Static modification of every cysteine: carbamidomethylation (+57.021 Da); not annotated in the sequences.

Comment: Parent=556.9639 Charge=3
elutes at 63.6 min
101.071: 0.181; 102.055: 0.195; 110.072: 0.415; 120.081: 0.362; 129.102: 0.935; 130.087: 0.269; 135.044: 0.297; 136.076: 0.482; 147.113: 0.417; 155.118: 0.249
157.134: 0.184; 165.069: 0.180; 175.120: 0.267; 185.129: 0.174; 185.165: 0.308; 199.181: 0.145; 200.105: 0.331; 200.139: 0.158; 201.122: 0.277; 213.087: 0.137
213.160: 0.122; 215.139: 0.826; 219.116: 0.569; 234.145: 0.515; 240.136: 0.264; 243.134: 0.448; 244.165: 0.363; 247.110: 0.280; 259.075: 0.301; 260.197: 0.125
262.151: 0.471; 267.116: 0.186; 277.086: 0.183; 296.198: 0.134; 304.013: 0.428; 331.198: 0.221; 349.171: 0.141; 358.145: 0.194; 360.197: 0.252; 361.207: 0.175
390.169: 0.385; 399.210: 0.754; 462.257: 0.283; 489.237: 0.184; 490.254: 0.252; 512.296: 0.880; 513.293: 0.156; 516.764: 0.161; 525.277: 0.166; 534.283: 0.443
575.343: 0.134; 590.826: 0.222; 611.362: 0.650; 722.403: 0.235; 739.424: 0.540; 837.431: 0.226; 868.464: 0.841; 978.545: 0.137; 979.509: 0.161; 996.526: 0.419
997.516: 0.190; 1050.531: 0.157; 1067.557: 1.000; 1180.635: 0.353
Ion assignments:
- y1, 175.120
- y2, 262.151
- y3, 399.210
- y3++, 200.105
- y4, 512.296
- y5, 611.362
- y6, 739.424
- y7, 868.464
- y8, 996.526
- y9, 1067.557
- y9++, 534.283
- y10, 1180.635
- y10++, 590.826
- b2, 243.134
- b3, 390.169
- b4, 489.237
- y6-H2O++, 361.207
- y8-NH3++, 490.254
- y9-NH3, 1050.531
- y9-H2O++, 525.277
- a2, 215.139
- int(IA-CO), 157.134
- int(IA), 185.129
- int(VI-CO), 185.165
- int(VI), 213.160
- int(M(+15.99)V-CO), 219.116
- int(M(+15.99)V), 247.110
- int(EM(+15.99)-H2O), 259.075
- int(EM(+15.99)), 277.086
- int(M(+15.99)VI), 360.197
- Imm-Q, 101.071
- Imm-E, 102.055
- Imm-H, 110.072
Putative peptide: LEM(+15.99)VIAQEQVLHSR - confident
Modified residues: oxidation on M3; Elemental formula: C71H121N21O23S; Precursor mass error: +2.0 ppm; Backbone bonds with an ion: 12 of 13; Protein's organism: Helicobacter cinaedi; Measured neutral mass: 1667.870 Da; Residues whose order the peaks leave open: L1-E2

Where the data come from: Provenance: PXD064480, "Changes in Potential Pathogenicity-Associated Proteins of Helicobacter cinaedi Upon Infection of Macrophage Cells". Species of origin: Helicobacter cinaedi CCUG 18818 = ATCC BAA-847. Conditions of this sample: strain: ATCC BAA-847. Digested with trypsin. Measured on Q Exactive HF.